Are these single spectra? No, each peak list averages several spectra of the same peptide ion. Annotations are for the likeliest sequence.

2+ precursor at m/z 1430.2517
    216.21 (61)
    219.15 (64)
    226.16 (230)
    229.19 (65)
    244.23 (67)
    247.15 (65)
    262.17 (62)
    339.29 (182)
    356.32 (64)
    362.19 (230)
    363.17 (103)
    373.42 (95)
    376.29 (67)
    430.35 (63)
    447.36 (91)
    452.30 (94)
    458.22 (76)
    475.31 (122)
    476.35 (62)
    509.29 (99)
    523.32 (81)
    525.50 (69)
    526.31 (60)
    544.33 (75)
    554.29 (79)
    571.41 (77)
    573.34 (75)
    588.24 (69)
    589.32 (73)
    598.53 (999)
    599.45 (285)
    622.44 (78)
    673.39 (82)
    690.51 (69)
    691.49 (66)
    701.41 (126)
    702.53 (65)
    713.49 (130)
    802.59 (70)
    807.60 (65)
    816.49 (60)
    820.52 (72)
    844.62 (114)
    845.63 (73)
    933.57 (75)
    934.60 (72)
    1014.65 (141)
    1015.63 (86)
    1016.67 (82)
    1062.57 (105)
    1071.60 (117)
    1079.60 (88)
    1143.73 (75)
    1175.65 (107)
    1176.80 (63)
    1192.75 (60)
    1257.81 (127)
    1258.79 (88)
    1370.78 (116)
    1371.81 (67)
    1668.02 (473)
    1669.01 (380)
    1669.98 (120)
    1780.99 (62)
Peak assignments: 219.15 (a2), 229.19 (b2-H2O), 247.15 (b2), 356.32 (y3-NH3), 362.19 (b3), 373.42 (y3), 447.36 (a4), 475.31 (b4), 598.53 (y5), 599.45 (y5 iso1), 622.44 (b5), 713.49 (y6), 820.52 (b7-NH3), 844.62 (y7), 845.63 (y7 iso1), 933.57 (b8-H2O), 1014.65 (y9), 1015.63 (y9 iso1), 1062.57 (b9-NH3), 1079.60 (b9), 1143.73 (y10), 1175.65 (b10-NH3), 1176.80 (b10-NH3 iso1), 1192.75 (b10), 1257.81 (y11), 1258.79 (y11 iso1), 1370.78 (y12), 1371.81 (y12 iso1), 1668.02 (y15), 1669.01 (y15 iso1), 1780.99 (y16)
Peptide call: FVDLFNTNQLPSLLNEGIMDPQILK [99%]
Modified residues: none
Formula: C130H207N31O39S
Calculated mass: 2858.4888 Da
Intensity explained: 62%
Backbone bonds with an ion: 14 of 24
Stretches of unproven order: F1-V2, N6-Q9, P11-L13, G17-I18, P21-Q22, I23-K25

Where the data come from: organism=Zea mays. Ion dissociation was performed by HCD. Fragment m/z values are accurate only to about 0.5.